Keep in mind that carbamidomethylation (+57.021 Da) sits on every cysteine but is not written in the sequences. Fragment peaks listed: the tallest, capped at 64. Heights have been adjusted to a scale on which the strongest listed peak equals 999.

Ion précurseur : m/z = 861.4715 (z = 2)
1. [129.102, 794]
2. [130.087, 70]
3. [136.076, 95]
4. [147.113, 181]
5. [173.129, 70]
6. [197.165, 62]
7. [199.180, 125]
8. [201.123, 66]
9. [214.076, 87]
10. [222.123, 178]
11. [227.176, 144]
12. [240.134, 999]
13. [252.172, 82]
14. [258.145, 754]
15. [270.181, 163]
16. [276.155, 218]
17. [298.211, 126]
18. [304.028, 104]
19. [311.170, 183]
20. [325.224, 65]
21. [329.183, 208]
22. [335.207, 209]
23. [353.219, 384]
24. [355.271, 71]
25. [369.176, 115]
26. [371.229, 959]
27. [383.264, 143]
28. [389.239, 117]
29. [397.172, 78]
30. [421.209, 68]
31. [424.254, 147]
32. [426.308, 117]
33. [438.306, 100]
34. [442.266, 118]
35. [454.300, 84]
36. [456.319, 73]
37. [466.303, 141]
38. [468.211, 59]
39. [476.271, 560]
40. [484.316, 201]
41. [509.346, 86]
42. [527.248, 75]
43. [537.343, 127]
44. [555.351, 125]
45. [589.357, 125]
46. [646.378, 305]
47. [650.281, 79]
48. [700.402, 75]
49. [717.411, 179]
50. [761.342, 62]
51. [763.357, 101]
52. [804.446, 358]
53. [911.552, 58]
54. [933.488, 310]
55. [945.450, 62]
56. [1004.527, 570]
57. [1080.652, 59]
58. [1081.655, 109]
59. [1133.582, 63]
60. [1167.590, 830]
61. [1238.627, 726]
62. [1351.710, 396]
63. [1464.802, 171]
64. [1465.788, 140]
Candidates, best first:
1) EKLLAYAESAGISIEK - almost certain
Elemental formula: C77H128N18O26
Theoretical neutral mass: 1720.9247 Da
Mass error: +2.2 ppm
Explained intensity: 79%
Cleavages seen: 14 of 15
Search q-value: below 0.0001
Protein: Argininosuccinate synthase (argG, A0AAI8MPP7)
Protein positions: 156-171
Protein's organism: Helicobacter cinaedi
Interpreted peaks: 240.134 b2-H2O; 371.229 b3; 1167.590 y11; 129.102 y1-H2O; 258.145 b2; 1238.627 y12; 1004.527 y10; 476.271 y4; 1351.710 y13; 353.219 b3-H2O; 804.446 y8; 933.488 y9; 646.378 y6; 276.155 y2; 329.183 SAGI internal; 484.316 b4; 147.113 y1; 717.411 y7; 1464.802 y14; 227.176 LL internal; 466.303 b4-H2O; 537.343 b5-H2O; 298.211 LLA internal; 199.180 LL-CO internal; 589.357 y5; 555.351 b5; 389.239 y3; 426.308 KLLA internal; 136.076 Imm-Y; 700.402 b6-H2O; 456.319 a4; 355.271 KLL internal; 130.087 y1-NH3; 173.129 IS-CO internal; 201.123 IS internal; 1133.582 b11

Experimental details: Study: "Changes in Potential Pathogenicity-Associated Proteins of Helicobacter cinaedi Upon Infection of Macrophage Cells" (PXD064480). The sample under study is from Helicobacter cinaedi CCUG 18818 = ATCC BAA-847. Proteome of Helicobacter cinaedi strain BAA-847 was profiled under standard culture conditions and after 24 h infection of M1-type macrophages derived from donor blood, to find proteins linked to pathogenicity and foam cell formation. Conditions of this sample: strain: ATCC BAA-847. The protease used was trypsin. Mass spectrometer: Q Exactive HF.